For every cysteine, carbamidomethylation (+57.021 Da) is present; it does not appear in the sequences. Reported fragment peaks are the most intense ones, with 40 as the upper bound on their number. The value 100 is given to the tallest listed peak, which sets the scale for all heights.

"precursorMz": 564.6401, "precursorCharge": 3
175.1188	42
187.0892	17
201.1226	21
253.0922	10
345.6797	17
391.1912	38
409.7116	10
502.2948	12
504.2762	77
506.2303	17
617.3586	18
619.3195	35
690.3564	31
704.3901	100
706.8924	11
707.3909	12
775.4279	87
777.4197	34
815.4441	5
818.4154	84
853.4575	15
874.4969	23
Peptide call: DHPGVLAQVASILSER (prob. 0.99)
PTMs: none
Molecular formula: C73H122N22O24
Calculated mass: 1690.9002 Da
Precursor mass error: -1.0 ppm
Matched intensity: 85%
Backbone bonds with an ion: 11 of 15
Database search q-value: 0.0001
Order not shown by the fragments: D1-H2, P3-V5, S14-E15
Assignments:
  175.1188 y1
  201.1226 int(SI)
  253.0922 b2
  345.6797 b7(2+)
  391.1912 y3
  409.7116 b8(2+)
  504.2762 y4
  506.2303 b5
  617.3586 y5
  619.3195 b6
  690.3564 b7
  704.3901 y6
  775.4279 y7
  818.4154 b8
  874.4969 y8

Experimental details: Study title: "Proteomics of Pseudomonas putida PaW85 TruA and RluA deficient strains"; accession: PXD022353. Taxonomy: Pseudomonas putida KT2440. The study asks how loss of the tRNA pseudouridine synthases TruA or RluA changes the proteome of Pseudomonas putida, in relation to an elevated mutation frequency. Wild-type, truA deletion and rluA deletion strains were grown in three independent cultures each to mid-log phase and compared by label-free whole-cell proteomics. Conditions of this sample: strain: PaW85 (KT2440 isogenic); material: whole cells; genotype: truA deletion; medium: M9 glucose + casamino acids; time: mid-log phase. Protein digestion was performed with trypsin. Acquired on LTQ Orbitrap XL.